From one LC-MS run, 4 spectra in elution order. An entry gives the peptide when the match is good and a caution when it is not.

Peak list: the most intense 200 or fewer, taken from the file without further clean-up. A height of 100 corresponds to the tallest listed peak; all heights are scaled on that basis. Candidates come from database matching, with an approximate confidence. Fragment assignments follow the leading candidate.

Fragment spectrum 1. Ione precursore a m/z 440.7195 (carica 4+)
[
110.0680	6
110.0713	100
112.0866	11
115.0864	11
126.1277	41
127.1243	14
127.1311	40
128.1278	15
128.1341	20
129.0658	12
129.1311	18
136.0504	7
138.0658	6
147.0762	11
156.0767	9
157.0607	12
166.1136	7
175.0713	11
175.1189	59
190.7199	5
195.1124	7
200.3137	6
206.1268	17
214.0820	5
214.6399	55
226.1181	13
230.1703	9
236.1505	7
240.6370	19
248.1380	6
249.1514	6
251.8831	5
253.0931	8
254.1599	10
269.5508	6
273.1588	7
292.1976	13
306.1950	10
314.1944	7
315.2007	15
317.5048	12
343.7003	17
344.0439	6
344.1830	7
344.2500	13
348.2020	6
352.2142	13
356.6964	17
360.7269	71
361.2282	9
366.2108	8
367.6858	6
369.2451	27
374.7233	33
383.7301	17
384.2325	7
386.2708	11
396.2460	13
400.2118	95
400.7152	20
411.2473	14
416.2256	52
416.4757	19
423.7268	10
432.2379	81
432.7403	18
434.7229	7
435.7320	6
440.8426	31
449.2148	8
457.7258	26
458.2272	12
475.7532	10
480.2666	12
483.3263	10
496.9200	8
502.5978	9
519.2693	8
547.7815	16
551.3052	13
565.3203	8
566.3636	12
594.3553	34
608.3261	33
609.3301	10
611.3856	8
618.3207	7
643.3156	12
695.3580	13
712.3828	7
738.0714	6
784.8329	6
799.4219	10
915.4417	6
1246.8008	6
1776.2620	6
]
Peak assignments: 110.07 (immonium H) | 400.21 (y8-H3PO4²⁺) | 175.12 (y1) | 214.64 (y3²⁺) | 126.13 (tag reporter) | 127.13 (tag reporter) | 594.36 (b3-NH3) | 374.72 (b4²⁺) | 128.13 (tag reporter) | 400.72 (y8-H3PO4²⁺ M+1) | 129.13 (tag reporter) | 356.70 (y7-H3PO4²⁺) | 206.13 (y3-NH3²⁺) | 128.13 (tag reporter) | 127.12 (tag reporter) | 411.25 (y3-NH3) | 112.09 (immonium R-NH3) | 386.27 (b1) | 306.20 (b3²⁺) | 483.33 (b2) | 799.42 (y8-H3PO4) | 230.17 (intact tag) | 611.39 (b3) | 366.21 (b4-NH3²⁺) | 166.11 (y2²⁺) | 712.38 (y7-H3PO4) | 314.19 (y2-NH3) | 249.15 (y4-H3PO4²⁺)
First choice: (+229.16)-RPQHNSSGAS(+79.97)PRR via the M+1 peak
Posterior probability: 0.80
Close rivals: (+229.16)-RPQHN(+0.98)S(+79.97)SGASPRR (prob. 0.10)

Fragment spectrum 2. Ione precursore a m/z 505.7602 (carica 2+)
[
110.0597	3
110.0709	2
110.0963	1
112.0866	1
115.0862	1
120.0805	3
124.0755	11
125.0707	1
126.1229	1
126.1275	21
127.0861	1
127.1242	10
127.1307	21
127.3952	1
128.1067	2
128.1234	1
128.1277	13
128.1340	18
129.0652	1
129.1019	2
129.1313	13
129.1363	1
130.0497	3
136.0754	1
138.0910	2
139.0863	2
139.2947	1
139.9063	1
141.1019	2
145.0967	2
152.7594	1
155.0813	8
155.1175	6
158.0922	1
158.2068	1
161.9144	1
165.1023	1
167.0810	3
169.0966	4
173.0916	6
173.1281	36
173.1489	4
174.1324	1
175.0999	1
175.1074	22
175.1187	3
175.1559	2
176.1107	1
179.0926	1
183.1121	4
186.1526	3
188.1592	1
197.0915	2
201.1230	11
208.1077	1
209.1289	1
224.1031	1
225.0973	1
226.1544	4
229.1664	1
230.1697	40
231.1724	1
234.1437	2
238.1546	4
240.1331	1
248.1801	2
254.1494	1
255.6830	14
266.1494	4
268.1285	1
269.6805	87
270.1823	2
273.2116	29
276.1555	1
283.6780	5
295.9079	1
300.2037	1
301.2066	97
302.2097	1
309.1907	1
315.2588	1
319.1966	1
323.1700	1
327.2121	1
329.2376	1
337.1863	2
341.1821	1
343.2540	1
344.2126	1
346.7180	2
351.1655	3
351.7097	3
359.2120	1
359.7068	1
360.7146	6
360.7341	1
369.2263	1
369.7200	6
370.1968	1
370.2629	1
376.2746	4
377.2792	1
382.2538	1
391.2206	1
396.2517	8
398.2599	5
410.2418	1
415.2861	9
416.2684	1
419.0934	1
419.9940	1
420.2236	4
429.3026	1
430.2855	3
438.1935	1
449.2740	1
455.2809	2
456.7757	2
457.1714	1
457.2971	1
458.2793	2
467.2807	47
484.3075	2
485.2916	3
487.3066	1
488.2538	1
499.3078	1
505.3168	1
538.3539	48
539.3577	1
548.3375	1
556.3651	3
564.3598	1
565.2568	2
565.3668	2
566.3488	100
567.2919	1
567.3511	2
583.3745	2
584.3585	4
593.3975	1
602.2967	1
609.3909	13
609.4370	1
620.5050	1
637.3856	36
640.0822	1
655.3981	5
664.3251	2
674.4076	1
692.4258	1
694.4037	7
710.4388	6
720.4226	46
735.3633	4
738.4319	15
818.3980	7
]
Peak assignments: 566.35 (b4-H3PO4) | 301.21 (b1) | 467.28 (b3-H3PO4) | 230.17 (intact tag) | 173.13 (int TV-CO) | 637.39 (b5-H3PO4) | 273.21 (a1) | 175.11 (y2) | 126.13 (tag reporter) | 127.13 (tag reporter) | 128.13 (tag reporter) | 738.43 (b6-H3PO4) | 128.13 (tag reporter) | 129.13 (tag reporter) | 201.12 (int TV) | 127.12 (tag reporter) | 155.08 (int AT-H2O) | 818.40 (b6-H2O) | 173.09 (int AT) | 398.26 (b2) | 183.11 (int TV-H2O) | 735.36 (b5) | 145.10 (int AT-CO) | 567.35 (b4-H3PO4 M+1) | 664.33 (b4) | 565.26 (b3) | 126.12 (tag reporter) | 129.14 (tag reporter) | 128.12 (tag reporter) | 302.21 (b1 M+1) | 276.16 (y3) | 231.17 (intact tag M+1) | 370.26 (a2) | 174.13 (int TV-CO M+1) | 176.11 (y2 M+1)
First choice: (+229.16)-APS(+79.97)VATVG
Posterior probability: 0.99

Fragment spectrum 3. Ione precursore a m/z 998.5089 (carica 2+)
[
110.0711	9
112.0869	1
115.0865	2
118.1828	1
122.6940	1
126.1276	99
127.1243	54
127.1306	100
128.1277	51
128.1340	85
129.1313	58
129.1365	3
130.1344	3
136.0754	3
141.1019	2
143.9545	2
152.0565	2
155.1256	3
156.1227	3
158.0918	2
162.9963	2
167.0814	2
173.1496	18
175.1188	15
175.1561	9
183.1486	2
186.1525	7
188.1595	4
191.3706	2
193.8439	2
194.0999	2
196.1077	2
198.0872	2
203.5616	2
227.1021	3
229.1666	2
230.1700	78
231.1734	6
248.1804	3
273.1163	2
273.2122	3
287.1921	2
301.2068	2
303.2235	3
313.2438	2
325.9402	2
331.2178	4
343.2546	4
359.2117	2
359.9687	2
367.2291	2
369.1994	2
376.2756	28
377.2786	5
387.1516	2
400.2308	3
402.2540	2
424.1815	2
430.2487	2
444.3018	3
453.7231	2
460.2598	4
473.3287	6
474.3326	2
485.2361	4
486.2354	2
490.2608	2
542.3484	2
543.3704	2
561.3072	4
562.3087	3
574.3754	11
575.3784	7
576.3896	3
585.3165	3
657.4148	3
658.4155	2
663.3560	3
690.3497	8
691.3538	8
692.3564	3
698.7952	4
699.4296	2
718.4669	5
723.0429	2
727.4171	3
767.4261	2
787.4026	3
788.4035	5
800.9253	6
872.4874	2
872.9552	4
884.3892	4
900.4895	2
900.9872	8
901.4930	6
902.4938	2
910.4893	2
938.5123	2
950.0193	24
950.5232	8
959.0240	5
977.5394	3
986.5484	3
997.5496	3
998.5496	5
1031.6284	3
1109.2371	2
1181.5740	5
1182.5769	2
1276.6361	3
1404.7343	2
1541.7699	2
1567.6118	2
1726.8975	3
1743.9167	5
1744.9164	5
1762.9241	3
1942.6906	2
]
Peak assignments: 127.13 (tag reporter) | 126.13 (tag reporter) | 128.13 (tag reporter) | 230.17 (intact tag) | 129.13 (tag reporter) | 127.12 (tag reporter) | 128.13 (tag reporter) | 376.28 (y1) | 574.38 (y3) | 690.35 (b4) | 691.35 (b4 M+1) | 575.38 (y3 M+1) | 231.17 (intact tag M+1) | 901.49 (b6 M+1) | 788.40 (b5 M+1) | 377.28 (y1 M+1) | 460.26 (b2) | 331.22 (b1) | 561.31 (b3) | 130.13 (tag reporter) | 129.14 (tag reporter) | 692.36 (b4 M+2) | 657.41 (y4-H3PO4) | 787.40 (b5) | 303.22 (a1) | 562.31 (b3 M+1) | 902.49 (b6 M+2) | 872.49 (a6) | 900.49 (b6) | 658.42 (y4-H3PO4 M+1)
First choice: (+229.16)-TETEPIPENT(+79.97)PTK(+229.16) via the M+1 peak
Posterior probability: 0.85

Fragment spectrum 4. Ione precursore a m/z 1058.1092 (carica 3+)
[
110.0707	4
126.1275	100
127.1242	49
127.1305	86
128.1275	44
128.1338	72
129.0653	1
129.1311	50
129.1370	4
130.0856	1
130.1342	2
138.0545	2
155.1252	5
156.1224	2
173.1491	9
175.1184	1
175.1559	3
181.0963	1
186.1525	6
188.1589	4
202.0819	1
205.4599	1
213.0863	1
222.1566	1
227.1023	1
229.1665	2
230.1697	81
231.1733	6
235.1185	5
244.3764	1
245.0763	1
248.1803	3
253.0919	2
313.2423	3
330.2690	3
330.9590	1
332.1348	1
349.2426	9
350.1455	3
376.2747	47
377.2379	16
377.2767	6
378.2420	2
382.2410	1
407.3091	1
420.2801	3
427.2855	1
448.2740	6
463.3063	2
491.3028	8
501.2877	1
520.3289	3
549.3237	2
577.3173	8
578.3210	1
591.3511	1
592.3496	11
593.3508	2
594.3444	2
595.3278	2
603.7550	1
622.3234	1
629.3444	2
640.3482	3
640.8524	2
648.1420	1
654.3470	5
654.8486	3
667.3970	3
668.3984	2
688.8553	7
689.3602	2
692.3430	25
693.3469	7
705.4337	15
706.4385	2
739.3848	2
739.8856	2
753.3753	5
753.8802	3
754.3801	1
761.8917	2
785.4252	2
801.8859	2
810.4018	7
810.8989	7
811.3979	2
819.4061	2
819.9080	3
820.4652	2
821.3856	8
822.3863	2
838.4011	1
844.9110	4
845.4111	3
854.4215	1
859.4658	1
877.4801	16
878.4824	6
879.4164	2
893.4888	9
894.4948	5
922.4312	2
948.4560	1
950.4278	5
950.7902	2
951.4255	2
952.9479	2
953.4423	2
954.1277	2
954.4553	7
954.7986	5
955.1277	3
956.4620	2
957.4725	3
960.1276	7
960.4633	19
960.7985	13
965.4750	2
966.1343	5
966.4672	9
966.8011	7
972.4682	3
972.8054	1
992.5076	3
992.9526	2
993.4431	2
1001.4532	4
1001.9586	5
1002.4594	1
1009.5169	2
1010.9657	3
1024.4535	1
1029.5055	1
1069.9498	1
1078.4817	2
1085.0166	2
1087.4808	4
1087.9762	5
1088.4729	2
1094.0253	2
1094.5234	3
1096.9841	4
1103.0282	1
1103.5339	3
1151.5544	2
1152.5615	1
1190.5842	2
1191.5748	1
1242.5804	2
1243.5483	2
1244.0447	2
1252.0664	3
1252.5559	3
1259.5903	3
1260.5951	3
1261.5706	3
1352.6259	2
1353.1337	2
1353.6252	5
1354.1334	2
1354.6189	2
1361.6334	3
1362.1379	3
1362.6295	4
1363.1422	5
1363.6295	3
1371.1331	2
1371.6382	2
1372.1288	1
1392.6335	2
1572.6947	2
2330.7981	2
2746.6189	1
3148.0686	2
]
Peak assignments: 126.13 (tag reporter) | 127.13 (tag reporter) | 230.17 (intact tag) | 128.13 (tag reporter) | 129.13 (tag reporter) | 127.12 (tag reporter) | 376.27 (y1) | 128.13 (tag reporter) | 692.34 (b4) | 877.48 (y6) | 377.24 (b1) | 705.43 (y4) | 592.35 (y3) | 349.24 (a1) | 821.39 (b5) | 577.32 (b3) | 491.30 (y2) | 810.90 (b10-H3PO4²⁺ M+1) | 810.40 (b10-H3PO4²⁺) | 688.86 (b8-H3PO4²⁺) | 693.35 (b4 M+1) | 448.27 (b2) | 231.17 (intact tag M+1) | 878.48 (y6 M+1) | 377.28 (y1 M+1) | 950.43 (b6) | 654.35 (b7²⁺) | 753.38 (b9-H3PO4²⁺) | 129.14 (tag reporter) | 753.88 (b9-H3PO4²⁺ M+1) | 654.85 (b7²⁺ M+1) | 992.51 (y7) | 1103.53 (y8-H2O) | 420.28 (a2) | 706.44 (y4 M+1) | 951.43 (b6 M+1) | 593.35 (y3 M+1) | 689.36 (b8-H3PO4²⁺ M+1) | 820.47 (y5) | 822.39 (b5 M+1) | 378.24 (b1 M+1) | 549.32 (a3) | 130.13 (tag reporter) | 922.43 (a6) | 811.40 (b10-H3PO4²⁺ M+2) | 578.32 (b3 M+1) | 754.38 (b9-H3PO4²⁺ M+2) | 859.47 (y6-H2O)
First choice: (+229.16)-FAEDEEK(+229.16)S(+79.97)ENS(+79.97)S(+79.97)EDGDITDK(+229.16)
Posterior probability: 0.99

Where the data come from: Species: Homo sapiens. Cells treated with JPH203 for 1 day; proteins digested, TMT-labelled, phosphopeptides enriched by immobilized metal affinity chromatography (IMAC) or whole proteome analysed; fractionated; LC-MS/MS on Q Exactive with MS2-based TMT quantitation. Protease used: trypsin. Mass spectrometer: Q Exactive.